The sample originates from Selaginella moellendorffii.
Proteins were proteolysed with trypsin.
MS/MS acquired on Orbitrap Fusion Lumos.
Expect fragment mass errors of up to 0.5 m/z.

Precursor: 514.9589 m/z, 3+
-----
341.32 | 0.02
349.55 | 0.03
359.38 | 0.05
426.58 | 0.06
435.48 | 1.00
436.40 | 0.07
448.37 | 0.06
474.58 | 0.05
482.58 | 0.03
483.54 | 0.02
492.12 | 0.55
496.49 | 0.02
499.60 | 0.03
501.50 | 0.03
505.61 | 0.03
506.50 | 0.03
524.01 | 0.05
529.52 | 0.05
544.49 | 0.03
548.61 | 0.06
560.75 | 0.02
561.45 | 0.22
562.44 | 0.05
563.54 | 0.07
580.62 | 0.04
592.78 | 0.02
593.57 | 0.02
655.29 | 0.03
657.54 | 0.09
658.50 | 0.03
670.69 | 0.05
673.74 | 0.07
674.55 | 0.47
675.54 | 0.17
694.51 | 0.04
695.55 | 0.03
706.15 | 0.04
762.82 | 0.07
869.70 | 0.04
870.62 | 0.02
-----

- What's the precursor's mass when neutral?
  Taking the proton mass 1.00728 off the m/z and then multiplying by 3 gives 1541.855 Da.

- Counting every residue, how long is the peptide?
  Peptide length = 14 residues.

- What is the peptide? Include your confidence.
  AYNVLIPDQGIALR [confident, 99%]

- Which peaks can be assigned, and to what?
  341.32 y3-18 | 359.38 y3 | 435.48 y8^2 | 448.37 b4 | 492.12 y9^2 | 529.52 y5 | 548.61 y10^2 | 561.45 b5 | 562.44 b5 M+1 | 657.54 y6 | 658.50 y6 M+1 | 674.55 b6 | 675.54 b6 M+1 | 869.70 y8 | 870.62 y8 M+1